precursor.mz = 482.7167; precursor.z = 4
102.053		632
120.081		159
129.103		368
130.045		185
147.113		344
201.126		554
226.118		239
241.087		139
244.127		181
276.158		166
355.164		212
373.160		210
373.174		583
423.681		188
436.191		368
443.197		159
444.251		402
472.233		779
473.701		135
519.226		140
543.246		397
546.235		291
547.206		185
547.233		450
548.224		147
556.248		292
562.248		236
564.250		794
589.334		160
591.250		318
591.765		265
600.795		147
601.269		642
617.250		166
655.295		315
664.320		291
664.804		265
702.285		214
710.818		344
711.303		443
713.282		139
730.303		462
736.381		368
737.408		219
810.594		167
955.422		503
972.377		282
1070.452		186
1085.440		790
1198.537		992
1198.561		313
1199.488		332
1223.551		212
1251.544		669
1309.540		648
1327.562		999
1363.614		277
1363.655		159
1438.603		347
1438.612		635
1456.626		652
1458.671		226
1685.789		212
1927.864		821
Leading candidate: DKEVEELLQEIQC[Carbamidomethyl]EK with a calcium ion in place of two protons (+37.947 Da); the site is not settled, probability 0.90
Measured neutral mass: 1926.838 Da
Labelled peaks: 147.113 -> y(1) +K, 276.158 -> y(2) +E, 436.191 -> y(3) +C[Carbamidomethyl], 564.250 -> y(4) +Q, 972.377 -> y(7) +QE[Cation:Ca]I, 1085.440 -> y(8) +L, 1198.537 -> y(9) +L, 1327.562 -> y(10) +E, 1456.626 -> y(11) +E, 244.127 -> b(2) +DK, 373.174 -> b(3) +E, 472.233 -> b(4) +V, 1251.544 -> b(10), 129.103 -> y(1)-H2O, 546.235 -> y(4)-H2O, 655.295 -> y(10)-H2O++, 1438.612 -> y(11)-H2O, 226.118 -> b(2)-H2O, 355.164 -> b(3)-H2O, 1223.551 -> a(10), 1927.864 -> precursor

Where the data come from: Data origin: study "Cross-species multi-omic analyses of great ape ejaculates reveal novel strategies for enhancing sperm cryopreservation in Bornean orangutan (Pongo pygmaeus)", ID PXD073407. Organisms in this study: Pan troglodytes and Pongo pygmaeus. Sample details: material: sperm cells. Protein digestion was performed with trypsin. The mass spectrometer was Orbitrap Fusion.